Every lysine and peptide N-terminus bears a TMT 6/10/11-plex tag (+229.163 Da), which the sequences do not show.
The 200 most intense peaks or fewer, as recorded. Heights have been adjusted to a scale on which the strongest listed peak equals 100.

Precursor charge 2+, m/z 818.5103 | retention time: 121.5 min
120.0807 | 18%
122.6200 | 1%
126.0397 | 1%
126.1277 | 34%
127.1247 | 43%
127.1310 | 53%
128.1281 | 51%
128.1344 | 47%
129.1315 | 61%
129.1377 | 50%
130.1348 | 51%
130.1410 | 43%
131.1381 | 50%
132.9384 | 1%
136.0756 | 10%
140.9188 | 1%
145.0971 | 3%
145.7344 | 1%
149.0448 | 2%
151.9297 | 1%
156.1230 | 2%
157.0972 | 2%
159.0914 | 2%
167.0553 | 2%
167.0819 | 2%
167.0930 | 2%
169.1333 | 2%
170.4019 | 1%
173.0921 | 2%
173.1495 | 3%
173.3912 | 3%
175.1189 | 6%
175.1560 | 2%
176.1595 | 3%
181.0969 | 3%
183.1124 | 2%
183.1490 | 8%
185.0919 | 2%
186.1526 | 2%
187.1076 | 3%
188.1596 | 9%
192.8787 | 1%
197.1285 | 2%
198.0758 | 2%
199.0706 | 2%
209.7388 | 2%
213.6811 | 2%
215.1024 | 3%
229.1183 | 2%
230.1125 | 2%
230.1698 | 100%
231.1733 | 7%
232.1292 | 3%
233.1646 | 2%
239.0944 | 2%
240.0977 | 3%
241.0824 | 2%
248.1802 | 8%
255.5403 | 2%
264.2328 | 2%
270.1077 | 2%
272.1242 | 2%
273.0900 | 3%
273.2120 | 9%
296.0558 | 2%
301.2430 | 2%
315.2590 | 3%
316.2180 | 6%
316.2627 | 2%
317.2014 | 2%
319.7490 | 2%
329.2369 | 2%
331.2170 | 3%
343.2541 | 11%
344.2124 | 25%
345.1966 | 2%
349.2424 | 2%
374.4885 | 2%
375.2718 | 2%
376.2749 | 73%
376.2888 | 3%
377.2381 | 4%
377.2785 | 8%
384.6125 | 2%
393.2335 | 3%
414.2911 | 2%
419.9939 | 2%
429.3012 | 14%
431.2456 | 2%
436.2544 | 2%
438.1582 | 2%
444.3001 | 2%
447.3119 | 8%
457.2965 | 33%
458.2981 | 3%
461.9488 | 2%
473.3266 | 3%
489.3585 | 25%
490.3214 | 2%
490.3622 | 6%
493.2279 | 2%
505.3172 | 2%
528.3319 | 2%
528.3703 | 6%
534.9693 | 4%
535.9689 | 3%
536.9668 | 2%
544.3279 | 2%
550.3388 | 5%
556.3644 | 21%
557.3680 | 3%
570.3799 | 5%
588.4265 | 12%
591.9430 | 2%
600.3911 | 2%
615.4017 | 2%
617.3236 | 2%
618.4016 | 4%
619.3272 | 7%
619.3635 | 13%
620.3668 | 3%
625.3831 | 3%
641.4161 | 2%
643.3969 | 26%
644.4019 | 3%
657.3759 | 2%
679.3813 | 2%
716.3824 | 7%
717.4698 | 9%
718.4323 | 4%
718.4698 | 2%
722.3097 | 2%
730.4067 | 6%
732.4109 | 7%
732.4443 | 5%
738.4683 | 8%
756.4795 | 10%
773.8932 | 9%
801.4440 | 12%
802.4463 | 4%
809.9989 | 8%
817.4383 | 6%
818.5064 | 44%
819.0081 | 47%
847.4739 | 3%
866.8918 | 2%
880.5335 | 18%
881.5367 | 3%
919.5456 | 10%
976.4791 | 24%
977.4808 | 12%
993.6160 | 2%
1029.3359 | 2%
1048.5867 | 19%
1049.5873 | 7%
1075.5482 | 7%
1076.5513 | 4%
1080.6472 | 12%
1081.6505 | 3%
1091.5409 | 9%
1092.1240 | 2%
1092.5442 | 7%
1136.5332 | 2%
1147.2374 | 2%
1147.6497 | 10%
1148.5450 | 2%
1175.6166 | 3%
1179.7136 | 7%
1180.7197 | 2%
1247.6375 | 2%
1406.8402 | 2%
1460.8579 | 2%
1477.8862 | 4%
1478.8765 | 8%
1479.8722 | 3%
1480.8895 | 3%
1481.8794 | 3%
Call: NLVSIYEVLK - 99%
Formula: C71[13C]8H132N14[15N]2O20
Error: +2.9 ppm
Intensity explained: 71%
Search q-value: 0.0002
Protein's organism: Drosophila melanogaster
Precursor neutral mass: 1635.006 Da
Order not fixed by the main ion series: none
Peak labels:
reporter: 126.1277
reporter: 127.1247
reporter: 127.1310
reporter: 128.1281
reporter: 128.1344
reporter: 129.1315
reporter: 129.1377
reporter: 130.1348
reporter: 130.1410
reporter: 131.1381
immonium Y: 136.0756
internal VS: 187.1076
internal EV: 229.1183
intact tag: 230.1698
intact tag M+1: 231.1733
a1: 316.2180
b1: 344.2124
y1: 376.2749
y1 M+1: 377.2785
a2: 429.3012
b2: 457.2965
b2 M+1: 458.2981
y2: 489.3585
y2 M+1: 490.3622
internal SIYE: 493.2279
a3: 528.3703
b3: 556.3644
b3 M+1: 557.3680
y3: 588.4265
a4: 615.4017
b4-H2O: 625.3831
b4: 643.3969
b4 M+1: 644.4019
y4: 717.4698
y4 M+1: 718.4698
b5-H2O: 738.4683
b5: 756.4795
precursor-NH3²⁺: 809.9989
precursor²⁺: 818.5064
precursor²⁺ M+1: 819.0081
y5: 880.5335
y5 M+1: 881.5367
b6: 919.5456
y6: 993.6160
b7: 1048.5867
b7 M+1: 1049.5873
y7: 1080.6472
y7 M+1: 1081.6505
b8: 1147.6497
y8: 1179.7136
y8 M+1: 1180.7197

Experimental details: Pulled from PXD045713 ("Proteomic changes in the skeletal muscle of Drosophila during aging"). The sample was sourced from Drosophila melanogaster. The study asks how the skeletal muscle proteome of Drosophila changes with age, as part of work on the ubiquitin-conjugating enzyme UBE2D/eff in proteostasis. Thoraces from young (1-week) and old (8-week) male w1118 flies (5 biological replicates each) were TMT-labelled, pooled and fractionated, so every run holds all samples. Sample conditions: run type: fraction series; strain: w1118; material: thorax (skeletal muscle), male; mixed conditions: age 1 week and 8 weeks; fraction: 10. The peptides result from digestion with trypsin. Acquired on Orbitrap Fusion with HCD.